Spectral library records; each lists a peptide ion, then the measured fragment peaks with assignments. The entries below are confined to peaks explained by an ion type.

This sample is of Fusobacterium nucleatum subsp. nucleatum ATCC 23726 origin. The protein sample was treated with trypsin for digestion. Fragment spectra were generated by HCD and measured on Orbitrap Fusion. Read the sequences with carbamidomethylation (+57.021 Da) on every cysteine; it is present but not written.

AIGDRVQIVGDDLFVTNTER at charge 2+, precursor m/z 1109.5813
mz: 157.13, int: 38 a2
mz: 158.09, int: 19 y1-NH3
mz: 175.12, int: 96 y1
mz: 185.13, int: 23 b2
mz: 341.22, int: 17 int. VQI
mz: 513.28, int: 20 b5
mz: 620.30, int: 17 y5
mz: 931.49, int: 88 y16++
mz: 979.52, int: 100 y8
mz: 1094.55, int: 68 y9
mz: 1100.57, int: 40 p-H2O++
mz: 1101.07, int: 62 p-NH3++
mz: 1124.61, int: 78 b11
mz: 1239.63, int: 82 b12
mz: 1266.60, int: 41 y11
mz: 1352.72, int: 17 b13
mz: 1365.67, int: 33 y12
mz: 1478.75, int: 23 y13
mz: 1589.79, int: 17 y14-NH3
Reliability: very strong

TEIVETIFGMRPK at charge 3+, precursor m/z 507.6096
mz: 129.10, int: 12 y1-H2O
mz: 130.09, int: 6 y1-NH3
mz: 147.11, int: 12 y1
mz: 185.17, int: 30 int. IV-CO
mz: 187.14, int: 12 int. TI-CO
mz: 197.13, int: 5 int. TI-H2O
mz: 201.12, int: 10 int. VE-CO
mz: 203.10, int: 55 a2
mz: 213.09, int: 12 b2-H2O
mz: 213.16, int: 18 int. IV
mz: 215.14, int: 12 int. TI
mz: 226.16, int: 6 y2-H2O
mz: 229.12, int: 15 int. VE
mz: 231.10, int: 53 b2
mz: 233.17, int: 12 int. IF-CO
mz: 243.13, int: 6 int. EI
mz: 244.17, int: 29 y2
mz: 261.16, int: 5 int. IF
mz: 312.16, int: 10 int. VET-H2O
mz: 326.17, int: 9 b3-H2O
mz: 330.17, int: 10 int. VET
mz: 342.20, int: 5 int. EIV
mz: 344.18, int: 15 b3
mz: 345.17, int: 8 int. GMR
mz: 368.20, int: 9 y6++
mz: 400.27, int: 5 y3
mz: 425.24, int: 8 b4-H2O
mz: 443.25, int: 8 b4
mz: 492.24, int: 13 int. FGMR
mz: 531.31, int: 8 y4
mz: 588.33, int: 62 y5
mz: 655.33, int: 4 b6-H2O
mz: 718.37, int: 10 y6-NH3
mz: 735.40, int: 100 y6
mz: 848.48, int: 18 y7
mz: 949.53, int: 24 y8
mz: 1060.56, int: 5 y9-H2O
mz: 1078.57, int: 28 y9
mz: 1177.64, int: 6 y10
Reliability: very strong

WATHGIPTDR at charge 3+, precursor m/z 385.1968
mz: 110.07, int: 56 H immonium
mz: 143.12, int: 5 int. GI-CO
mz: 158.09, int: 10 y1-NH3
mz: 159.09, int: 66 W immonium
mz: 167.09, int: 7 int. HG-CO
mz: 171.11, int: 9 int. GI
mz: 175.12, int: 80 y1
mz: 195.09, int: 27 int. HG
mz: 199.11, int: 8 int. PT
mz: 217.08, int: 5 int. TD
mz: 239.11, int: 10 int. TH
mz: 244.63, int: 14 y4++
mz: 273.12, int: 13 y2-NH3
mz: 290.15, int: 8 y2
mz: 292.14, int: 5 int. ATH-H2O
mz: 296.14, int: 9 int. THG
mz: 308.17, int: 6 int. HGI
mz: 310.15, int: 7 int. ATH
mz: 314.14, int: 7 int. PTD
mz: 367.17, int: 13 int. ATHG
mz: 374.17, int: 8 y3-NH3
mz: 391.19, int: 36 y3
mz: 398.21, int: 7 y7++
mz: 470.24, int: 12 y4-H2O
mz: 471.22, int: 23 y4-NH3
mz: 488.25, int: 100 y4
mz: 601.33, int: 8 y5
mz: 658.35, int: 41 y6
Reliability: very strong